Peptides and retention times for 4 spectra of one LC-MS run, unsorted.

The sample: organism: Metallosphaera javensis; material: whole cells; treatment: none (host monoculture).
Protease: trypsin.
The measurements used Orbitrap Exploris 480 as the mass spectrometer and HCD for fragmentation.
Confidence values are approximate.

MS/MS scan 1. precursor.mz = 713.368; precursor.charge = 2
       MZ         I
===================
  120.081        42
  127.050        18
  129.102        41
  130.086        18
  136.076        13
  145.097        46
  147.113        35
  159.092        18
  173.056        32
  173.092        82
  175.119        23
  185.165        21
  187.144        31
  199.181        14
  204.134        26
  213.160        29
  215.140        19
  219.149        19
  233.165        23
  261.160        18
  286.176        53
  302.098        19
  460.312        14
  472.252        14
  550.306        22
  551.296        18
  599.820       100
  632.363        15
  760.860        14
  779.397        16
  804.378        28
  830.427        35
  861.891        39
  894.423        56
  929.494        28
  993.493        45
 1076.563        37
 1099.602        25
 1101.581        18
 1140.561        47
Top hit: TAIFVDM(ox)GDTLVK [0.99]
Assignments:
immonium F	120.08
y1-H2O	129.10
y1-NH3	130.09
a2	145.10
y1	147.11
b2	173.09
b3	286.18
y4	460.31
y6	632.36
y7	779.40
y8-CH4SO	830.43
y8	894.42
y9-CH4SO	929.49
y9	993.49
y10-CH4SO	1076.56
y10	1140.56
Recorded at 51.3 min

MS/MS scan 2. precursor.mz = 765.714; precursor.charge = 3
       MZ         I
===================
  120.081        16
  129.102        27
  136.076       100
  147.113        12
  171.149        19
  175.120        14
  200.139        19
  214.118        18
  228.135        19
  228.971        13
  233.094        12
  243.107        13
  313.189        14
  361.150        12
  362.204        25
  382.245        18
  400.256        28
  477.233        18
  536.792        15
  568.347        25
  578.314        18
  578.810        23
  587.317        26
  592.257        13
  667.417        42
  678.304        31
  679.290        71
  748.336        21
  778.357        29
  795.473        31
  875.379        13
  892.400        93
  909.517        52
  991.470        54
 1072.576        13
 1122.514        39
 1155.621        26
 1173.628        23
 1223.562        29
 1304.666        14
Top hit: KGLTPAVQNYTMVNVSDN(deam)SGAK [0.99]
Assignments:
y1-H2O	129.10
immonium Y	136.08
y1	147.11
y2-H2O	200.14
int(VN)	214.12
int(VQ)	228.14
int(TM)	233.09
int(QN)	243.11
int(VNV)	313.19
y4	362.20
b4-H2O	382.25
b4	400.26
y5	477.23
b10²⁺	536.79
b6	568.35
b11-H2O²⁺	578.31
b11-NH3²⁺	578.81
b11²⁺	587.32
y6	592.26
b7	667.42
y7	679.29
y8	778.36
b8	795.47
y9-NH3	875.38
y9	892.40
b9	909.52
y10	991.47
b10	1072.58
y11	1122.51
b11-H2O	1155.62
b11	1173.63
y12	1223.56
b12	1304.67
Recorded at 43.1 min

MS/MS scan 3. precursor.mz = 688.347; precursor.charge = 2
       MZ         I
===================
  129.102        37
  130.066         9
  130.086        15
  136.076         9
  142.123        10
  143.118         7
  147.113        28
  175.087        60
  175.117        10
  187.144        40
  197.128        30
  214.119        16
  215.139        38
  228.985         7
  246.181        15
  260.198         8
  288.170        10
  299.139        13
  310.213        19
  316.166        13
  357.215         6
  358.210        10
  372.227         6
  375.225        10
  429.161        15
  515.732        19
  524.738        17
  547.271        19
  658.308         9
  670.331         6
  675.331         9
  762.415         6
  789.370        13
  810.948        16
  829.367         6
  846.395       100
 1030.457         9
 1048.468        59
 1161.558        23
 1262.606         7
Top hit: LTLW(ox)GNQGDEVK [0.90]
Assignments:
y1-H2O	129.10
y1-NH3	130.09
y1	147.11
a2	187.14
b2-H2O	197.13
b2	215.14
y2	246.18
int(LW(ox)-CO)	288.17
b3-H2O	310.21
int(LW(ox))	316.17
y3-H2O	357.22
y3	375.23
y9-H2O²⁺	515.73
y9²⁺	524.74
y5	547.27
y6-NH3	658.31
y6	675.33
y7	789.37
y8-NH3	829.37
y8	846.40
y9-H2O	1030.46
y9	1048.47
y10	1161.56
y11	1262.61
Recorded at 41.8 min

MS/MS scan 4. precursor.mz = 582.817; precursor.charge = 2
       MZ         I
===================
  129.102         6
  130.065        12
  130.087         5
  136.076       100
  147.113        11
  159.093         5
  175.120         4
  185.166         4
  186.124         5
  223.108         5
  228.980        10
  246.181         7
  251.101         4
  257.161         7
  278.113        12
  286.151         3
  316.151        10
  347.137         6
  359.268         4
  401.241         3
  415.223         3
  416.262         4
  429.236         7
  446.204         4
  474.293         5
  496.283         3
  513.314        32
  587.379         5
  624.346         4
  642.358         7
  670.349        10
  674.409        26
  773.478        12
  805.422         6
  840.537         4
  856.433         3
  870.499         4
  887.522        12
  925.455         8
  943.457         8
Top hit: GGYNVSLDLVK [0.99]
Assignments:
y1-H2O	129.10
y1-NH3	130.09
immonium Y	136.08
y1	147.11
y2	246.18
b3	278.11
int(SLD)	316.15
y3	359.27
int(SLDL)	429.24
y4	474.29
y5	587.38
y6	674.41
y7	773.48
y8-NH3	870.50
y8	887.52
Recorded at 49.8 min